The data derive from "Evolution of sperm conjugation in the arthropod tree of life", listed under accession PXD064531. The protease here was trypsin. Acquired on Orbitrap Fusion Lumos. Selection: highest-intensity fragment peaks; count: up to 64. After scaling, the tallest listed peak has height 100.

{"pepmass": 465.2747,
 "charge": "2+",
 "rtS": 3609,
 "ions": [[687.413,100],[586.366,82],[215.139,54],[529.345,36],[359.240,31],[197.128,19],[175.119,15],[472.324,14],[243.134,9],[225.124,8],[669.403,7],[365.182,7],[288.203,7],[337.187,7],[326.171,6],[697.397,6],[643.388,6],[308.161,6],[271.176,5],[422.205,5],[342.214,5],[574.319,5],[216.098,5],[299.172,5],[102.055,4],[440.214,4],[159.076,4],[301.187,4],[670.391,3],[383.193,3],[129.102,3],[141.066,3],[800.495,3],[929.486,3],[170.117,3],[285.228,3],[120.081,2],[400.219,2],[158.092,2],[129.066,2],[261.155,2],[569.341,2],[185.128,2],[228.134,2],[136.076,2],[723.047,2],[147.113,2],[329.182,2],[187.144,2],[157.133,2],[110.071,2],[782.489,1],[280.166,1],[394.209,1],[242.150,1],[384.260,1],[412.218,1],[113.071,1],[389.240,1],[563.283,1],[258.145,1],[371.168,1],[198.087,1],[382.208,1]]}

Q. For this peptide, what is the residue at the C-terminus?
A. R = arginine.

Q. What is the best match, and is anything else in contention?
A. ELTGGIALR (0.99)

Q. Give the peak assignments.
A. a1 102.055, TG-18 internal 141.066, IA-28 internal 157.133, y1-17 158.092, TG internal 159.076, y1 175.119, IA internal 185.128, TGG-18 internal 198.087, a2 215.139, TGG internal 216.098, b2-18 225.124, GGI internal 228.134, GIA internal 242.150, b2 243.134, y2-17 271.176, y2 288.203, GGIA internal 299.172, b3-18 326.171, LTGG internal 329.182, y3-17 342.214, y3 359.240, b4-18 383.193, b5-18 440.214, y4 472.324, y5 529.345, y6-17 569.341, y6 586.366, y7-18 669.403, y7-17 670.391, y7 687.413, y8-18 782.489, y8 800.495

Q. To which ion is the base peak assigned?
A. m/z 687.413 = y7; the last 7 residues (TGGIALR), charge 1+.